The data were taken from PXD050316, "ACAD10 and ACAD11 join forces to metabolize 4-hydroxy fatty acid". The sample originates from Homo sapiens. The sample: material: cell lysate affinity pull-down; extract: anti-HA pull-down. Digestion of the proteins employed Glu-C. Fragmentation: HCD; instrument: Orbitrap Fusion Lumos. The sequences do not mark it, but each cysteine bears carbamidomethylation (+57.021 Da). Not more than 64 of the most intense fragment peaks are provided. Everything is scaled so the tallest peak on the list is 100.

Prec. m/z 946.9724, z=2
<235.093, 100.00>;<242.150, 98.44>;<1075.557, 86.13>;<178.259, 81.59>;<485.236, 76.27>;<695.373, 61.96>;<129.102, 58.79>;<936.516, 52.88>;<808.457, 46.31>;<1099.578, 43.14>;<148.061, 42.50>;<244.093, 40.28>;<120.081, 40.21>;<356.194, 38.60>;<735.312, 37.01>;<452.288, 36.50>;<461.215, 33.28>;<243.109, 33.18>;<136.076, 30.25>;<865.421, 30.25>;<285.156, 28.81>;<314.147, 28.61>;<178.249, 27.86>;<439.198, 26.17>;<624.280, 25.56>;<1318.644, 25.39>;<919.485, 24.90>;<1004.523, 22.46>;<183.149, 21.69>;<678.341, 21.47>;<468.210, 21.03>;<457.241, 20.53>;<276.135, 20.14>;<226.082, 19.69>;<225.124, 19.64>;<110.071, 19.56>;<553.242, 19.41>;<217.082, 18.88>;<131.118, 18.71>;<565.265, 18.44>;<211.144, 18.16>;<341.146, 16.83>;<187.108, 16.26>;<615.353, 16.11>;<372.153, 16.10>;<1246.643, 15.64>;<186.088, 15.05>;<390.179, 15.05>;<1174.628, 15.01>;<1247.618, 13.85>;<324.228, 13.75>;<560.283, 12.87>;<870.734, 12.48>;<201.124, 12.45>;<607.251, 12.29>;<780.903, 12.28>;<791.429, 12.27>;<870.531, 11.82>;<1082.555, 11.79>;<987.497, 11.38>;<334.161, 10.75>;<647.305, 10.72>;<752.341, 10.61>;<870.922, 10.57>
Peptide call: LQNEPILQYFQNAVSE
Confidence: almost certain
Mods: none | Theoretical neutral mass: 1891.9316 Da | Mass error: -0.7 ppm | Matched intensity: 69% | Cleavages seen: 11 of 15 | From protein: U3 small nucleolar ribonucleoprotein protein MPP10 (MPHOSPH10, O00566) | Observed mass: 1891.930 Da
Peak labels: 120.081 is imm F | 136.076 is imm Y | 148.061 is y1 | 183.149 is int PI-CO | 186.088 is int NA | 187.108 is int VS | 211.144 is int PI | 217.082 is y2-H2O | 225.124 is b2-NH3 | 226.082 is int NE-H2O | 235.093 is y2 | 242.150 is b2 | 243.109 is int QN | 244.093 is int NE | 276.135 is int FQ | 285.156 is int NAV | 314.147 is int QNA | 324.228 is int PIL | 334.161 is y3 | 341.146 is int NEP | 356.194 is b3 | 372.153 is int QNE | 390.179 is int FQN | 439.198 is int QYF | 452.288 is int PILQ | 457.241 is a4 | 461.215 is int FQNA | 468.210 is b4-NH3 | 485.236 is b4 | 553.242 is int YFQN | 565.265 is b5-NH3 | 615.353 is int PILQY | 647.305 is y6 | 678.341 is b6-NH3 | 695.373 is b6 | 791.429 is b7-NH3 | 808.457 is b7 | 919.485 is b8-NH3 | 936.516 is b8 | 1082.555 is b9-NH3 | 1099.578 is b9 | 1246.643 is b10